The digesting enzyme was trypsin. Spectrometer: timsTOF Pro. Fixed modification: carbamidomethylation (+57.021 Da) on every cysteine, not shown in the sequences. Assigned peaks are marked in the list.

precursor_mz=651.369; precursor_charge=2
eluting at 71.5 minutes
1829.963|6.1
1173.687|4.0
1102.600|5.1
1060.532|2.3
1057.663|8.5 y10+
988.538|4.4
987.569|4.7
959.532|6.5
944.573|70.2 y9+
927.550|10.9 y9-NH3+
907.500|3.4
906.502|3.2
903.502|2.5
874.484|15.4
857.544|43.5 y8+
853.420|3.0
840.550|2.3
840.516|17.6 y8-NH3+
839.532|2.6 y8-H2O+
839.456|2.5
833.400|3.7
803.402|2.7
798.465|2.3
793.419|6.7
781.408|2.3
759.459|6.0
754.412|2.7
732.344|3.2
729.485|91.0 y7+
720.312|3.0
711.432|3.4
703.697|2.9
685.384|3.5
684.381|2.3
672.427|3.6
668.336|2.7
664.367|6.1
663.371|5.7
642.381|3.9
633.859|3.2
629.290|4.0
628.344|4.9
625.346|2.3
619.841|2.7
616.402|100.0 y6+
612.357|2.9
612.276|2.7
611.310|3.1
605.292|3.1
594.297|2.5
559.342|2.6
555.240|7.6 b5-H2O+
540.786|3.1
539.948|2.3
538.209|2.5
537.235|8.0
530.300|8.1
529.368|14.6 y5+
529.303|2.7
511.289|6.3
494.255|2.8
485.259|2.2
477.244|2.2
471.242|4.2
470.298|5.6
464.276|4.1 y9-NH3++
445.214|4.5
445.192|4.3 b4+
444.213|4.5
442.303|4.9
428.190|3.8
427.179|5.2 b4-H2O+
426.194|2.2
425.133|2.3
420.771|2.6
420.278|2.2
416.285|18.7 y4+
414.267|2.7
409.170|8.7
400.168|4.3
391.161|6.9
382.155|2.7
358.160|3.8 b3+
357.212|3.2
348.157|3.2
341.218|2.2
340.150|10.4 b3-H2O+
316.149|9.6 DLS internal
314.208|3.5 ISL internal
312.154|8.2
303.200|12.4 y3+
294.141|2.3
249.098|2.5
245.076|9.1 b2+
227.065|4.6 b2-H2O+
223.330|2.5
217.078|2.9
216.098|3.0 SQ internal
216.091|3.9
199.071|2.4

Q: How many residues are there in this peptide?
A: 12 amino acid residues.

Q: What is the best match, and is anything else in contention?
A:
1. EDLSQISLLGVK - 0.99

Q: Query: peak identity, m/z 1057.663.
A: Ion y10+ is the peak at m/z 1057.663: the last 10 residues (LSQISLLGVK), charge 1+.

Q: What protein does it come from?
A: Clusterin (clu, A0A8C7QNE4, Oncorhynchus mykiss), residues 26 to 37; number of other genes with the same peptide: 3.

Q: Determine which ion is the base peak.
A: The signal at m/z 616.402 is annotated y6+: the last 6 residues (SLLGVK), charge 1+.

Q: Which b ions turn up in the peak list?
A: b2, b3 and b4.